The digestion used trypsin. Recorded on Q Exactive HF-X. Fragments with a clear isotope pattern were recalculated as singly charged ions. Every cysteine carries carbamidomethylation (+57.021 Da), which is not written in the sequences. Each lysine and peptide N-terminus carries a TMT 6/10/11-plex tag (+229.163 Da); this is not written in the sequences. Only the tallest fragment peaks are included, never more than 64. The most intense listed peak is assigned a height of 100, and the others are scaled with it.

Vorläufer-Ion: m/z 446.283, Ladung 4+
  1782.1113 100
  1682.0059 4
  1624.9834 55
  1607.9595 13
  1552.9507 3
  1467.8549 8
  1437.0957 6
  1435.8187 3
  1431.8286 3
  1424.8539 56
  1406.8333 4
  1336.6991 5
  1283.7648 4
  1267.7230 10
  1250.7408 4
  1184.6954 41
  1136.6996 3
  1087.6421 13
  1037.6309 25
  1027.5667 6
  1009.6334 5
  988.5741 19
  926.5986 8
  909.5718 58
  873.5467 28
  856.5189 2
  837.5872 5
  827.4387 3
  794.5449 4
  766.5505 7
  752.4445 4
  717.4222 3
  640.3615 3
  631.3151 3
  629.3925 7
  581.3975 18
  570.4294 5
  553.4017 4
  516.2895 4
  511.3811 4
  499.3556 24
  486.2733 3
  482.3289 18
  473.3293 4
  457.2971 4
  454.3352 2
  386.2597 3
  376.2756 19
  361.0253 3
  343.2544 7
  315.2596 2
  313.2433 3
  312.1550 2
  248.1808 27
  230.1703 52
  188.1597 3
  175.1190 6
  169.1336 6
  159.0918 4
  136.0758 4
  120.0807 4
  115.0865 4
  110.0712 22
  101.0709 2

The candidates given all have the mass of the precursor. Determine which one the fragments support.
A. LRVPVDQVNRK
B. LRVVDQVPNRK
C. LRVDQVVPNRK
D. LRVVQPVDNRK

LRVPVDQVNRK, listed as A. How many b and y ions match? 14 for A, 8 for B, 8 for C and 8 for D.

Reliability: 0.99
Annotated peaks:
* 101.0709 = imm(Q)
* 230.1703 = intact tag
* 312.1550 = internal PVD
* 315.2596 = a1
* 343.2544 = b1
* 376.2756 = y1
* 482.3289 = b2-NH3
* 486.2733 = y6-NH3++
* 499.3556 = b2
* 570.4294 = a3
* 581.3975 = b3-NH3
* 629.3925 = y3-NH3
* 766.5505 = a5
* 794.5449 = b5
* 856.5189 = y5-NH3
* 873.5467 = y5
* 909.5718 = b6
* 988.5741 = y6
* 1009.6334 = a7
* 1037.6309 = b7
* 1087.6421 = y7
* 1136.6996 = b8
* 1184.6954 = y8
* 1250.7408 = b9
* 1283.7648 = y9
* 1406.8333 = b10
* 1782.1113 = precursor